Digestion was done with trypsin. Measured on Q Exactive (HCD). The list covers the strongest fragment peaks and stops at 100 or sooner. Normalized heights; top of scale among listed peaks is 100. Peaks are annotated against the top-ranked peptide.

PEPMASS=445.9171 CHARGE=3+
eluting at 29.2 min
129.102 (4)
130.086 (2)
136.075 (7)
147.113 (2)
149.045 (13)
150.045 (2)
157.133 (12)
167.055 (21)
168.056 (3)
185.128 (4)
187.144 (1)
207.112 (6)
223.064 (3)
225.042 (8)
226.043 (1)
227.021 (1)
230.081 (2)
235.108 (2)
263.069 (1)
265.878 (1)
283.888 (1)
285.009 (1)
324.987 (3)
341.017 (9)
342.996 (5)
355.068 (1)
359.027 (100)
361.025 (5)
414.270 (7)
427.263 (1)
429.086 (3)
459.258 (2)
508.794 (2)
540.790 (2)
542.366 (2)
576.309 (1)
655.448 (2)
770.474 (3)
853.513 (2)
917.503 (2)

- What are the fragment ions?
  147.113: y(1) +K, 414.270: y(4) +PGI, 542.366: y(5) +K, 655.448: y(6) +L, 770.474: y(7) +D, 917.503: y(8) +M(ox), 459.258: y(8)²⁺, 540.790: y(9)²⁺ +Y, 576.309: y(10)²⁺ +A, 185.128: b(2) +AL, 129.102: y(1)-H2O, 130.086: y(1)-NH3, 853.513: y(8)-CH4SO, 427.263: y(8)-CH4SO²⁺, 508.794: y(9)-CH4SO²⁺, 157.133: a(2), 136.075: imm Y

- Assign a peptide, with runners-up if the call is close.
  ALAYM(ox)DLKPGIK
Certainty: very high, 99%
Lower-ranked matches: n/a